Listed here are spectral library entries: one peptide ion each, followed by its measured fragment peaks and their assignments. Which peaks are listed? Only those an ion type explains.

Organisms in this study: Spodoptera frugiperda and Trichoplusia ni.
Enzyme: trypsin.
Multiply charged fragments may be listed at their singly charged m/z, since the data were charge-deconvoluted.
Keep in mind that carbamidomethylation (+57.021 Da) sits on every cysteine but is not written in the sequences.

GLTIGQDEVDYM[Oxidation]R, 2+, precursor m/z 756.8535
136.076|8 (imm(Y)) / 143.118|34 (a2) / 171.113|36 (b2) / 175.119|20 (y1) / 186.088|8 (GQ internal) / 187.144|46 (LT-CO internal) / 197.129|7 (LT-H2O internal) / 215.139|13 (LT internal)
244.093|3 (QD internal) / 244.166|4 (a3) / 254.150|64 (b3-H2O) / 258.158|3 (y2-CH4SO) / 272.161|56 (b3) / 299.172|14 (IGQ internal) / 301.114|4 (GQD internal) / 322.154|4 (y2)
367.234|8 (b4-H2O) / 421.220|26 (y3-CH4SO) / 485.218|18 (y3) / 536.245|10 (y4-CH4SO) / 600.246|12 (y4) / 635.315|10 (y5-CH4SO) / 699.311|10 (y5) / 764.357|20 (y6-CH4SO)
828.358|11 (y6) / 879.384|24 (y7-CH4SO) / 943.380|16 (y7) / 1007.440|12 (y8-CH4SO) / 1053.428|4 (y8-H2O) / 1064.465|100 (y9-CH4SO) / 1071.440|5 (y8) / 1110.452|3 (y9-H2O)
1111.439|7 (y9-NH3) / 1128.464|38 (y9) / 1177.550|15 (y10-CH4SO) / 1241.549|5 (y10) / 1278.596|6 (y11-CH4SO)
Probability correct: 0.99

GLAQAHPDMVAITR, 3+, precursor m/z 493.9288
110.072|65 (imm(H)) / 143.118|100 (a2) / 157.134|7 (LA-CO internal) / 158.092|5 (y1-NH3) / 171.113|31 (b2) / 175.119|26 (y1) / 181.109|13 (AH-CO internal) / 185.092|3 (PD-CO internal)
185.129|5 (LA internal) / 200.103|12 (AQ internal) / 209.104|15 (AH internal) / 213.087|5 (PD internal) / 235.120|8 (HP internal) / 242.150|12 (b3) / 259.140|5 (y2-NH3) / 271.141|3 (AQA internal)
276.169|4 (y2) / 338.184|6 (b7++) / 389.252|4 (y3) / 408.198|9 (AQAH internal) / 460.289|14 (y4) / 559.358|4 (y5) / 690.398|12 (y6) / 805.422|7 (y7)
902.475|81 (y8) / 1021.526|8 (y9-H2O) / 1039.538|13 (y9) / 1110.569|5 (y10) / 1221.610|7 (y11-NH3) / 1309.666|11 (y12)
Probability correct: 0.99